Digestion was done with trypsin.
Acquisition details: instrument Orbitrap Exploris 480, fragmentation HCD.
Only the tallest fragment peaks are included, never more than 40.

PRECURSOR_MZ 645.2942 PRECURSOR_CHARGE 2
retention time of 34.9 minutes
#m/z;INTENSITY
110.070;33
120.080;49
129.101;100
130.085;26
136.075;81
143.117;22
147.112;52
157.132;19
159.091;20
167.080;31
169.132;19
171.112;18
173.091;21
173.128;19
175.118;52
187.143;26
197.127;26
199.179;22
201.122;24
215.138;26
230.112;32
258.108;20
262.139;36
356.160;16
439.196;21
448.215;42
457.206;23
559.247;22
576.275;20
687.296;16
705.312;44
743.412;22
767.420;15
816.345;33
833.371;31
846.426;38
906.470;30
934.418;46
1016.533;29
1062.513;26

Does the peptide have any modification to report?
Yes. Mods: cyclisation to pyroglutamate on the N-terminus.

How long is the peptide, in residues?
It contains 10 residues.

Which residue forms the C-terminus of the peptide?
K, lysine.

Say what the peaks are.
147.11 is y1 +K, 262.14 is y2 +D, 448.22 is y3 +W, 576.28 is y4 +Q, 705.31 is y5 +E, 833.37 is y6 +Q, 934.42 is y7 +T, 356.16 is b3 +(-17.03)-QML, 457.21 is b4 +T, 129.10 is y1-H2O, 130.09 is y1-NH3, 559.25 is y4-NH3, 687.30 is y5-H2O, 816.35 is y6-NH3, 439.20 is b4-H2O, 159.09 is W immonium

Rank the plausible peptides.
(-17.03)-QMLTQEQWDK (confidence 0.99)

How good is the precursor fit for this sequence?
The error is -1.5 ppm, given a calculated m/z of 645.2952.

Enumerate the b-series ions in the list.
b3 and b4.

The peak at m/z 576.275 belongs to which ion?
For m/z 576.275, the assignment is y4: the last 4 residues (QWDK), charge 1+.

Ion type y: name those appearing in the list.
y1, y2, y3, y4, y5, y6 and y7.